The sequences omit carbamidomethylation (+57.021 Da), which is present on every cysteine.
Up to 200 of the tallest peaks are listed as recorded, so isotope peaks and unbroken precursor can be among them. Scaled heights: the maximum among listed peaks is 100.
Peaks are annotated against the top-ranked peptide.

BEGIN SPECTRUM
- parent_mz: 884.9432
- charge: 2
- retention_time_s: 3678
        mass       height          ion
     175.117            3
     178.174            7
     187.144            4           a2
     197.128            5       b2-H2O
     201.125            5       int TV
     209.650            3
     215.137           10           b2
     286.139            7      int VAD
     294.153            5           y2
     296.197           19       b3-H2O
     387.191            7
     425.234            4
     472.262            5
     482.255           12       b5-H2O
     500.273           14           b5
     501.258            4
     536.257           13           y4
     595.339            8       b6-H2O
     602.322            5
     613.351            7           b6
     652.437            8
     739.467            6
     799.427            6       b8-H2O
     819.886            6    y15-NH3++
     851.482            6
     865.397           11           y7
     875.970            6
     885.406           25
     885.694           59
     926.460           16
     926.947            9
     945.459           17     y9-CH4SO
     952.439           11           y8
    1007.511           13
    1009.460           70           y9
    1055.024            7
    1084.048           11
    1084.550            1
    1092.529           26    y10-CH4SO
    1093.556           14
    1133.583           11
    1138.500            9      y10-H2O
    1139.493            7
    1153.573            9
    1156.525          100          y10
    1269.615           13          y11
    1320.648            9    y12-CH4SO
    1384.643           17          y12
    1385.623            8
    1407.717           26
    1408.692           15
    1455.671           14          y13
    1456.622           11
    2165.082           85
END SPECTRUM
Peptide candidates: {"LTVADIFGSSEINQM(+15.99)K": "99%"}
Modified residues: oxidation on M15
Calculated mass: 1767.8713 Da
Error: +0.3 ppm
Protein match: Glutathione S transferase T1 (GstT1, Q7K0B6)
Taxon: Drosophila melanogaster

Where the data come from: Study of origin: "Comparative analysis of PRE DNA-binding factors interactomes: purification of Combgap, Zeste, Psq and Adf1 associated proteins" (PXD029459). Species sampled: Drosophila melanogaster. Proteolysis was carried out with trypsin. Data were collected on Orbitrap Fusion Lumos.